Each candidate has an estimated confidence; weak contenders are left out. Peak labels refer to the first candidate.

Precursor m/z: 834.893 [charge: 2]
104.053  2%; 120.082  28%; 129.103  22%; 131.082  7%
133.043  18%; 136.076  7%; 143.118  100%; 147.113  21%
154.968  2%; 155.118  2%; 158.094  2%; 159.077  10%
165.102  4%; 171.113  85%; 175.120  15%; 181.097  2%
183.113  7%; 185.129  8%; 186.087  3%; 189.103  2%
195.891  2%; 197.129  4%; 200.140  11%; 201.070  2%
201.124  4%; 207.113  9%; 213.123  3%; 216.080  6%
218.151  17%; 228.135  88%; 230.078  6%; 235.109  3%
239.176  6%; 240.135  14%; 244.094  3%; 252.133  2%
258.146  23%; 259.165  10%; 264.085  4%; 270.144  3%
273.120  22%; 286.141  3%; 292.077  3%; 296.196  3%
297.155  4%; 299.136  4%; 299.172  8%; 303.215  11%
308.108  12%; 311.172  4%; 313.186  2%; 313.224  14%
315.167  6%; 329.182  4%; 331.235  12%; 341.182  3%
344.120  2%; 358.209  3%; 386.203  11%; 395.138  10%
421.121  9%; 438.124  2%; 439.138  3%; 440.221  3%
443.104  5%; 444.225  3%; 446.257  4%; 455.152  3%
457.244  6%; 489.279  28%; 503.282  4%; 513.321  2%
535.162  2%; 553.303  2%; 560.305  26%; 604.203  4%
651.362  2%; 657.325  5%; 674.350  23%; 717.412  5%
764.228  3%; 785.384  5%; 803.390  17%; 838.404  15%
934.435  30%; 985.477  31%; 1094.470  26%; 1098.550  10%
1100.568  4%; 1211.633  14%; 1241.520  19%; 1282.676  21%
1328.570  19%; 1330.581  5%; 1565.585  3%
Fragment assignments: 104.053 (immonium M), 120.082 (immonium F), 129.103 (y1-H2O+), 133.043 (immonium C(cam)), 143.118 (a2+), 147.113 (y1+), 171.113 (b2+), 185.129 (int(LA)), 200.140 (a3+), 201.124 (y2-NH3+), 207.113 (int(SF-CO)), 218.151 (y2+), 228.135 (b3+), 230.078 (int(GGD)), 235.109 (int(SF)), 240.135 (int(GLS-H2O)), 244.094 (int(EN)), 258.146 (int(GLS)), 264.085 (int(C[Carbamidomethyl]M-CO)), 286.141 (int(GDL)), 292.077 (int(C[Carbamidomethyl]M)), 308.108 (int(FC[Carbamidomethyl])), 313.224 (y3-H2O+), 331.235 (y3+), 344.120 (int(NGGD)), 395.138 (int(SFC[Carbamidomethyl])), 421.121 (int(C[Carbamidomethyl]ME)), 446.257 (y4+), 503.282 (y5+), 535.162 (int(C[Carbamidomethyl]MEN)), 560.305 (y6+), 657.325 (y7-NH3+), 674.350 (y7+), 785.384 (y8-H2O+), 803.390 (y8+), 934.435 (y9+), 1094.470 (y10+), 1241.520 (y11+), 1328.570 (y12+)
Proposed peptides:
* AVGLSFC[Carbamidomethyl]MENGGDLAK, confident
Modified residues: carbamidomethylation on C7
Chemical formula: C70H113N19O24S2
Matched intensity: 66%
Protein match: Cof-like hydrolase (FUT82_11570, A0A0B7GVP6)
Location: 235-250
Observed mass: 1667.771 Da
Order not shown by the fragments: A1-V2
Probably co-isolated: SANIALIFYADGEKR/2 at m/z 834.44, with 159.077 (b2+), 175.120 (y1+), 273.120 (b3+), 303.215 (y2+), 386.203 (b4+), 457.244 (b5+), 489.279 (y4+), 838.404 (y7+), 985.477 (y8+), 1282.676 (y11+)

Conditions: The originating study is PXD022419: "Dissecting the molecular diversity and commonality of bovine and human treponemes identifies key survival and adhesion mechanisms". Experimental condition: material: cell pellet. Proteolytic enzyme: trypsin. Note that the instrument was Q Exactive.